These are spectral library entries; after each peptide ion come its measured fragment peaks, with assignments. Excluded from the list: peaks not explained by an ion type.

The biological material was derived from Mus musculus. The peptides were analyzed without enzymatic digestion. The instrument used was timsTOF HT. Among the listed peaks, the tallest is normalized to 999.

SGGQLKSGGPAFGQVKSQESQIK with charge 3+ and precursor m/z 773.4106
260.195 | 297 = y2+;
330.138 | 355 = b4+;
443.230 | 639 = b5+;
470.746 | 852 = b11++;
475.285 | 324 = y4+;
523.802 | 364 = y9++;
572.793 | 360 = b13++;
616.333 | 324 = y11++;
689.869 | 395 = y12++;
767.405 | 963 = precursor-H2O+++;
802.403 | 603 = y7-NH3+;
802.422 | 493 = y15++;
819.418 | 413 = y7+;
874.452 | 999 = y17++;
957.452 | 510 = b20-NH3++;
1087.558 | 373 = b12+
Conf.: firm, 99%